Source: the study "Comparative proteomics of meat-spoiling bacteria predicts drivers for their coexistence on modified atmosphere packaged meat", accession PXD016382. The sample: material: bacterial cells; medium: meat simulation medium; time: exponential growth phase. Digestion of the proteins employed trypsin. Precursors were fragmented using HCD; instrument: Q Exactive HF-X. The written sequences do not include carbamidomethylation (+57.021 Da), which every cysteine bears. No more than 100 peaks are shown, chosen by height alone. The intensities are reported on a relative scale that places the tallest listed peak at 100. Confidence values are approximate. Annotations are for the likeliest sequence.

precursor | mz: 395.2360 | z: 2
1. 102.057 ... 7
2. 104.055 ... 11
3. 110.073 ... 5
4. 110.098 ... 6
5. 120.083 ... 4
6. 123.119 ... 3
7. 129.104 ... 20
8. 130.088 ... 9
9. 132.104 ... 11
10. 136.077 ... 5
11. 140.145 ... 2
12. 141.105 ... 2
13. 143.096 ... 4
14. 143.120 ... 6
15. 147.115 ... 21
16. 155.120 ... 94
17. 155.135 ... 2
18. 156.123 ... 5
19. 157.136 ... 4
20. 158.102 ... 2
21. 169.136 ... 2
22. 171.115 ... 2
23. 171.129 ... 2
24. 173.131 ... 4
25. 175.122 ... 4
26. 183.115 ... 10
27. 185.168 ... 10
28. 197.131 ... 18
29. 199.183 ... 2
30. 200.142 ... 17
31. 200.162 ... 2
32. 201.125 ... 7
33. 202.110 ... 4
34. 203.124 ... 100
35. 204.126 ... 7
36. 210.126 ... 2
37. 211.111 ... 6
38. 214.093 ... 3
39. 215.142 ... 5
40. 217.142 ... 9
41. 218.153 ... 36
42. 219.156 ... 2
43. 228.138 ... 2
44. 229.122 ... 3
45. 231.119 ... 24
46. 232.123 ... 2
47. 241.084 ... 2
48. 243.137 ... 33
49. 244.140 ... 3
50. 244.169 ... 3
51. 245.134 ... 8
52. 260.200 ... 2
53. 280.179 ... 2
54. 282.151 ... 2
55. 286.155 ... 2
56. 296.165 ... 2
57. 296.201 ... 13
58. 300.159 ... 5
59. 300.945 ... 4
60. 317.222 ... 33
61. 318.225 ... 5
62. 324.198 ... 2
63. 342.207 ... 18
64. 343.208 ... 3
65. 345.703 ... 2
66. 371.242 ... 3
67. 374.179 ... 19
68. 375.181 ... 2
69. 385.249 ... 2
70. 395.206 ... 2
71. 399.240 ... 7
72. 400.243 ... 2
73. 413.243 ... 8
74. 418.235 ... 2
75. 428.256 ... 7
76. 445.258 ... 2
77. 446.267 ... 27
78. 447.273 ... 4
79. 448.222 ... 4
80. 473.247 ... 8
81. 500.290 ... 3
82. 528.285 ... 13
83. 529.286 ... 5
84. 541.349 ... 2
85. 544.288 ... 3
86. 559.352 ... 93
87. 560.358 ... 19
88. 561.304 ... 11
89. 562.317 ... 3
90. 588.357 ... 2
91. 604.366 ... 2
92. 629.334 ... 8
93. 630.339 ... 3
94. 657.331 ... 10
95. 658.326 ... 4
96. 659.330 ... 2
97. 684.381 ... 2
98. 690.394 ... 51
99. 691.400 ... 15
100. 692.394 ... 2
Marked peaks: 147.115 = y1, 218.153 = y2, 317.222 = y3, 446.267 = y4, 559.352 = y5, 280.179 = y5++, 690.394 = y6, 345.703 = y6++, 231.119 = b2, 473.247 = b4, 129.104 = y1-H2O, 130.088 = y1-NH3, 200.142 = y2-H2O, 201.125 = y2-NH3, 428.256 = y4-H2O, 203.124 = a2, 143.120 = internal VA-CO, 171.115 = internal VA, 211.111 = internal EV-H2O, 215.142 = internal IE-CO, 217.142 = internal MI-CO, 229.122 = internal EV, 243.137 = internal IE, 245.134 = internal MI, 282.151 = internal EVA-H2O, 300.159 = internal EVA, 324.198 = internal IEV-H2O, 342.207 = internal IEV, 374.179 = internal MIE, 413.243 = internal IEVA, 102.057 = E immonium, 104.055 = M immonium, 204.126 = a2 13C, 219.156 = y2 13C, 232.123 = b2 13C, 244.140 = internal IE 13C, 318.225 = y3 13C, 343.208 = internal IEV 13C, 375.181 = internal MIE 13C, 447.273 = y4 13C, 560.358 = y5 13C, 691.400 = y6 13C
Proposed sequence: VMIEVAK (prob. 0.99)
Modified residues: none
Calculated monoisotopic mass: 788.4466 Da
Precursor error: +13.7 ppm
Explained intensity: 66%
Cleavages seen: 6 of 6
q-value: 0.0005
Organism: Carnobacterium divergens
Neutral mass: 788.457 Da
Residues the ladder does not order: none